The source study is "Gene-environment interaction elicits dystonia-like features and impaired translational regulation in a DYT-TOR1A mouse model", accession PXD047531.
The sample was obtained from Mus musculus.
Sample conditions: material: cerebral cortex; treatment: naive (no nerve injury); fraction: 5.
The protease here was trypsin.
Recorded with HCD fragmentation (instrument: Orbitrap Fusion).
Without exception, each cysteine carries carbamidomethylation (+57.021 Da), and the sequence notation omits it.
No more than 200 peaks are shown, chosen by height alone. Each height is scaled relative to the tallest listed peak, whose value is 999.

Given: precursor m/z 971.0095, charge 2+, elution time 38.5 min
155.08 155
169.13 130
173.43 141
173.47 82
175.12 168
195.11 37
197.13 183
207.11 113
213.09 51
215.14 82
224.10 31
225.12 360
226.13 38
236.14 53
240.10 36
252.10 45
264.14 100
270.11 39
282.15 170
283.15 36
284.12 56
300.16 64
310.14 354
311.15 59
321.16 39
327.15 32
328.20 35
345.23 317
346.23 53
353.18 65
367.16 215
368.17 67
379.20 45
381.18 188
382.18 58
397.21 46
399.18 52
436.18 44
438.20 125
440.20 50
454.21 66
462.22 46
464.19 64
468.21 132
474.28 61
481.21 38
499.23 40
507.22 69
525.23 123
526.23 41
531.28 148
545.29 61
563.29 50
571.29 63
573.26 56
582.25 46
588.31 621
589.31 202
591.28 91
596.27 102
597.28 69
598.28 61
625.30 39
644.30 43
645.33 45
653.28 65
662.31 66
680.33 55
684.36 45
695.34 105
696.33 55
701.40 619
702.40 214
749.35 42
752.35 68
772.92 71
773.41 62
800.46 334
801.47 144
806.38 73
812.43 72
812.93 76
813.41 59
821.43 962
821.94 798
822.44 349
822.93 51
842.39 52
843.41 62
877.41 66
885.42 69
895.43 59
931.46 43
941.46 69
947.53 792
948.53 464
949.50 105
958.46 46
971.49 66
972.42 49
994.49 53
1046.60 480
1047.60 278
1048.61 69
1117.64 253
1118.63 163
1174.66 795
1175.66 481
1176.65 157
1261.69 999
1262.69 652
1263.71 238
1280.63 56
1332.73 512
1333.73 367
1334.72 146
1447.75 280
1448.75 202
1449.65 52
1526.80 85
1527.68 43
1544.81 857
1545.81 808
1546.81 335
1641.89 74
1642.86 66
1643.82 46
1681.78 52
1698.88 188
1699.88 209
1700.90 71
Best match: [Acetyl]-LSGPPDASGAVFVLGGEGLR (50%)
Measured neutral mass: 1940.004 Da
Ion assignments:
m/z 1261.69: y13
m/z 821.43: y17^2
m/z 1544.81: y16
m/z 1545.81: y16 13C
m/z 821.94: y17^2 13C
m/z 1174.66: y12
m/z 947.53: y9
m/z 1262.69: y13 13C
m/z 588.31: y6
m/z 701.40: y7
m/z 1332.73: y14
m/z 1175.66: y12 13C
m/z 1046.60: y10
m/z 948.53: y9 13C
m/z 1333.73: y14 13C
m/z 225.12: b2-H2O
m/z 310.14: PPD internal
m/z 822.44: y17^2 13C2
m/z 1546.81: y16 13C2
m/z 800.46: y8
m/z 345.23: y3
m/z 1447.75: y15
m/z 1047.60: y10 13C
m/z 1117.64: y11
m/z 1263.71: y13 13C2
m/z 367.16: GPPD internal
m/z 702.40: y7 13C
m/z 1699.88: y18 13C
m/z 589.31: y6 13C
m/z 1448.75: y15 13C
m/z 381.18: PPDA internal
m/z 1698.88: y18
m/z 282.15: b3-H2O
m/z 175.12: y1
m/z 155.08: GP internal
m/z 531.28: y5
m/z 1334.72: y14 13C2
m/z 801.47: y8 13C
m/z 468.21: PPDAS internal
m/z 525.23: PPDASG internal
m/z 591.28: b6-H2O
m/z 1526.80: y16-H2O
m/z 215.14: a2
m/z 812.93: y17-H2O^2 13C
m/z 1641.89: y17
m/z 806.38: b9-H2O
m/z 812.43: y17-H2O^2
m/z 1700.90: y18 13C2
m/z 772.92: y16^2
m/z 368.17: GPPD internal 13C
m/z 662.31: b7-H2O
m/z 877.41: b10-H2O
m/z 300.16: b3
m/z 571.29: y6-NH3
m/z 474.28: y4
m/z 895.43: b10
m/z 311.15: PPD internal 13C
m/z 382.18: PPDA internal 13C
m/z 284.12: PDA internal
m/z 680.33: b7
m/z 994.49: b11
m/z 213.09: PD internal
m/z 397.21: b4
m/z 684.36: y7-NH3
m/z 379.20: b4-H2O
m/z 749.35: b8-H2O
m/z 526.23: PPDASG internal 13C
m/z 226.13: b2-H2O 13C
m/z 195.11: PP internal
m/z 283.15: b3-H2O 13C
m/z 328.20: y3-NH3